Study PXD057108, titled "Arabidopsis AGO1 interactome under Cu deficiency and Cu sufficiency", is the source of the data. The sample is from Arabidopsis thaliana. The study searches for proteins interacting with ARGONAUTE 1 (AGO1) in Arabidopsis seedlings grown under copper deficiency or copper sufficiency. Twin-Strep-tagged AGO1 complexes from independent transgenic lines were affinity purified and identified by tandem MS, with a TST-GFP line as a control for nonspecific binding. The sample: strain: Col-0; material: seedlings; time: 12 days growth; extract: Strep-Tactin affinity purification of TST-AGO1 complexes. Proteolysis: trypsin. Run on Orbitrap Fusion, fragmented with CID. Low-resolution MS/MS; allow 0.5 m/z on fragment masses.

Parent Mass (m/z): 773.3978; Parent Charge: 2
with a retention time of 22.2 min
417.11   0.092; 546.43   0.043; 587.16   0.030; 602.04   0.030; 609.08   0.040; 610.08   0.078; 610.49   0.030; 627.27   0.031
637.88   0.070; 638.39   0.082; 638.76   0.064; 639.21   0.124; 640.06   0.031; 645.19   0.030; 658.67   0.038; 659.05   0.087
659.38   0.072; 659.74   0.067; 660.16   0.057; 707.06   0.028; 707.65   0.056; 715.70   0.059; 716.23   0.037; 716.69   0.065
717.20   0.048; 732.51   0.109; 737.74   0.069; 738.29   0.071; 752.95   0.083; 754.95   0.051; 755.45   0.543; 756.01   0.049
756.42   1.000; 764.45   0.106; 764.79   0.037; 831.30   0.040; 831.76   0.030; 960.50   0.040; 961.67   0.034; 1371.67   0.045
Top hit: IGGASEAEVGEKKDR (90%)
Modifications: none
Mass error: +1.0 ppm
Share of listed intensity explained: 11%
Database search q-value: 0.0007
Order taken from the database: G2-A7, E8-V9, G10-E11, K12-D14
Assignments: [(732.51, "y6"), (764.45, "p-H2O^2"), (717.20, "y14^2"), (1371.67, "b14"), (546.43, "y4"), (960.50, "y8")]